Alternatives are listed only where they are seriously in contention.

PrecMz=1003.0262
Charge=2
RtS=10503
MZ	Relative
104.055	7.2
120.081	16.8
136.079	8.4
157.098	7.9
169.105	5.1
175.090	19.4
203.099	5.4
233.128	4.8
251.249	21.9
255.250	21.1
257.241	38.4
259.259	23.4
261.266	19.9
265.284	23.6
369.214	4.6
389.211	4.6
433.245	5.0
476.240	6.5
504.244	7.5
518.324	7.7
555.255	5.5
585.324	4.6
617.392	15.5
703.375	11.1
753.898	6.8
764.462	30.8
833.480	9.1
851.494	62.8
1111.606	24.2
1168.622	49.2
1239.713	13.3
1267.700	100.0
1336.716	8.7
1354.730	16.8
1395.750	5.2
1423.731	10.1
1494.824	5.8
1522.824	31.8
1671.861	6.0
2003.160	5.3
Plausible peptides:
1) [+304.2071]-NVVFSPYGVSSVMAML	0.99
PTMs: a TMTpro tag on the N-terminus
Theoretical neutral mass: 2004.0385 Da
Mass error: -0.3 ppm
Explained intensity: 61%
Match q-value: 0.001
Measured neutral mass: 2004.038 Da
Order not fixed by the main ion series: N1-V2, P6-Y7, S11-M13, A14-L16
Peaks accounted for:
104.055 → M immonium
120.081 → F immonium
157.098 → int(GV)
433.245 → int(VVFS)
504.244 → int(PYGVS)
518.324 → b2
617.392 → b3
764.462 → b4
833.480 → b5-H2O
851.494 → b5
1111.606 → b7
1168.622 → b8
1267.700 → b9
1336.716 → b10-H2O
1354.730 → b10
1423.731 → b11-H2O
1522.824 → b12-H2O
1671.861 → b13

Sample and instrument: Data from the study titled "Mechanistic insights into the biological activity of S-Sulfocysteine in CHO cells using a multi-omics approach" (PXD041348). The sample was prepared from Cricetulus griseus. Sample details: run type: fraction series; strain: CHO-K1 GS; material: cells; extract: tryptic peptides, high pH reversed-phase fraction; fraction: fraction 4. Proteins were subjected to digestion with trypsin. The measurements were made on timsTOF Pro.